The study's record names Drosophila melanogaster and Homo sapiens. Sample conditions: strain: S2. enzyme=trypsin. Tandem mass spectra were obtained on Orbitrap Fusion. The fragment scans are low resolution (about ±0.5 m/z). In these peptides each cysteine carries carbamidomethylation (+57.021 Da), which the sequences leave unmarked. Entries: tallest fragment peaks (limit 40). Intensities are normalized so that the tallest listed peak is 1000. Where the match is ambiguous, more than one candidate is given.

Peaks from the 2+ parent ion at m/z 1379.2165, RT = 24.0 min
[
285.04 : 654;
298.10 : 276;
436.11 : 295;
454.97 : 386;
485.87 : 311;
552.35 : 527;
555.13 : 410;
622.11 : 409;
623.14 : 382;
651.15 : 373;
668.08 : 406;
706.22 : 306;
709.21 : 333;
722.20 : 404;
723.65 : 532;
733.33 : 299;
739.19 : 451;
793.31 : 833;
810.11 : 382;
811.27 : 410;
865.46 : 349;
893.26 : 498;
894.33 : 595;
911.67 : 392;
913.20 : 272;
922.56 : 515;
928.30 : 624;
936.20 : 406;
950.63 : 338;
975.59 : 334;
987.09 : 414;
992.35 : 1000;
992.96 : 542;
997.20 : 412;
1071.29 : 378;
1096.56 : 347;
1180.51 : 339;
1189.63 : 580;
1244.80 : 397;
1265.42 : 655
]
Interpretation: AVNVANVAATVPTGGAVPPASTSTSTSTTK
Assignment confidence: 0.90
PTMs: none
Chemical formula: C116H197N33O44
Error: -0.3 ppm
Backbone bonds with an ion: 8 of 29
Order not fixed by the main ion series: A1-N3, V4-A5, N6-V7, T10-P19, A20-S21, T22-T26, S27-K30
Matched peaks: 285.04 b_3; 436.11 y_4; 454.97 b_5; 651.15 b_7-NH3; 668.08 b_7; 722.20 b_8-NH3; 739.19 b_8; 793.31 b_9-NH3; 810.11 b_9; 893.26 b_10-H2O; 894.33 b_10-NH3; 913.20 y_9; 992.35 b_11-H2O; 1071.29 y_11; 1265.42 y_13 or b_14